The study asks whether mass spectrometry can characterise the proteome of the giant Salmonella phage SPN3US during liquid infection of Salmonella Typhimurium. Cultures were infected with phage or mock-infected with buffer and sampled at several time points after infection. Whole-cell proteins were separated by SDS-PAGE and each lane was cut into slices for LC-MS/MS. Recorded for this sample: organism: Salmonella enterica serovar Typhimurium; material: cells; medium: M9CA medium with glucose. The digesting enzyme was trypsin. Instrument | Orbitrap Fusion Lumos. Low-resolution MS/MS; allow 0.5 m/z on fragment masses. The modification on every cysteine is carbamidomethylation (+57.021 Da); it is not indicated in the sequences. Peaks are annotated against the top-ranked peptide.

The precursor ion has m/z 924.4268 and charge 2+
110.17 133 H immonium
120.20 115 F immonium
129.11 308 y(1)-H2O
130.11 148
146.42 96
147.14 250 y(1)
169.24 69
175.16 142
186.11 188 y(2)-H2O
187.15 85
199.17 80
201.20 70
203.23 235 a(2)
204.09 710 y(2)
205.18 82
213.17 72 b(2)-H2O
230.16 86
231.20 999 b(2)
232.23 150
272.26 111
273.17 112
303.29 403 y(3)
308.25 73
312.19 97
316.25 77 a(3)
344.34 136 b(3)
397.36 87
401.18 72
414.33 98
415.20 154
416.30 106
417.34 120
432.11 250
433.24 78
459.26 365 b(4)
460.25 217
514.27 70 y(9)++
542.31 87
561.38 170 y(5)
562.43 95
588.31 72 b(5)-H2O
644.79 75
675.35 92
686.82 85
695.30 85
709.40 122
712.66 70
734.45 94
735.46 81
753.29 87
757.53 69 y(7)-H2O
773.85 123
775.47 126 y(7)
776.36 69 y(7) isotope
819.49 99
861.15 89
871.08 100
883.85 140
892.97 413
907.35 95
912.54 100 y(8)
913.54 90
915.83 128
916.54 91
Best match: [Delta:H(2)C(2)]-FGIDM[Oxidation]NTDHTLEEVGK (0.90)
Modifications: an acetaldehyde adduct on the N-terminus and oxidation on M5; Calculated monoisotopic mass: 1846.8407 Da; Error: -0.9 ppm; Explained intensity: 49%; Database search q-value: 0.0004; Precursor neutral mass: 1846.839 Da